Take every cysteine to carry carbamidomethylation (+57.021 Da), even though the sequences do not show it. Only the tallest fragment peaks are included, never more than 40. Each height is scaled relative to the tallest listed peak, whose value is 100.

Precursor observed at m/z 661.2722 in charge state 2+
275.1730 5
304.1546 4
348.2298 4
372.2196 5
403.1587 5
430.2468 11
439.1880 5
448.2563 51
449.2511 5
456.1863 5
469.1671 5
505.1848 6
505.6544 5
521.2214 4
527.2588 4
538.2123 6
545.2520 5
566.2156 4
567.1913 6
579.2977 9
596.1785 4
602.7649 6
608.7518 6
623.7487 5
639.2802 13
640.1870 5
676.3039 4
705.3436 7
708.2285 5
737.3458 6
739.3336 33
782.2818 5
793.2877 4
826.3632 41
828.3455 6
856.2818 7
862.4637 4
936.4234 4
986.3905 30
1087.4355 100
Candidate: SFTCSCMPGFK (confidence 0.99)
Modified residues: only the fixed ones | Calculated monoisotopic mass: 1320.5301 Da | Share of listed intensity explained: 64% | Bonds covered: 6 of 10 | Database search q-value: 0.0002 | Source protein: Coagulation factor X-like (prozb, A0A8C9ZCM0) | Neutral mass: 1320.530 Da | Order not fixed by the main ion series: S1-F2, P8-K11
Annotation:
- y4, 448.2563
- y5 +M, 579.2977
- y6 +C, 739.3336
- y7 +S, 826.3632
- y8 +C, 986.3905
- y9 +T, 1087.4355
- y4-H2O, 430.2468
- y10-H2O++, 608.7518
- b7-H2O, 856.2818

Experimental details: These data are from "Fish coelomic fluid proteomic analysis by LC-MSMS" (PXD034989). The proteins had been digested by trypsin. Measured on timsTOF Pro.